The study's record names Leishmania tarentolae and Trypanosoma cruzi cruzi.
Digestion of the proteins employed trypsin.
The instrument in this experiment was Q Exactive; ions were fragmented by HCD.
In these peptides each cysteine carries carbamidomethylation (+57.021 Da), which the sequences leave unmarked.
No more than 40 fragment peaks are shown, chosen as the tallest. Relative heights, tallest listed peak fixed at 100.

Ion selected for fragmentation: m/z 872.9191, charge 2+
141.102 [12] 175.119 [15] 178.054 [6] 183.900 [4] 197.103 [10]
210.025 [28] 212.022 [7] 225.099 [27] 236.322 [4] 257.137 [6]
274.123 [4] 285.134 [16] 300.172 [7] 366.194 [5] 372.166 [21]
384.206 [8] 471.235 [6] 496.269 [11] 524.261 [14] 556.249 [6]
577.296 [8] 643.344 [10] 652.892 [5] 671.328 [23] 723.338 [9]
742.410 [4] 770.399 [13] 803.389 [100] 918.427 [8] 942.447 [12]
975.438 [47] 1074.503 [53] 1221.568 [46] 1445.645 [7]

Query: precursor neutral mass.
(m/z − 1.00728) × 2 = 1743.824 Da.

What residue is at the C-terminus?
Arginine, i.e. R.

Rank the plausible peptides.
{"LWSHFVGDPETTAER": "99%"}

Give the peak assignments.
175.119 y1
577.296 y5
803.389 y7
918.427 y8
975.438 y9
1074.503 y10
1221.568 y11
1445.645 y13
723.338 y13²⁺
300.172 b2
524.261 b4
671.328 b5
770.399 b6
942.447 b8
496.269 a4
197.103 internal SH-CO
225.099 internal SH
285.134 internal HF
372.166 internal SHF
384.206 internal HFV
471.235 internal SHFV

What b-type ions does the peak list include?
b2, b4, b5, b6 and b8.

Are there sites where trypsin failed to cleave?
No missed sites.

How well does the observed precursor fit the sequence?
Calc. m/z 872.9181, error +1.1 ppm.

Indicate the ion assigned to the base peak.
The ion observed at m/z 803.389 is y7. It represents the last 7 residues (PETTAER), charge 1+.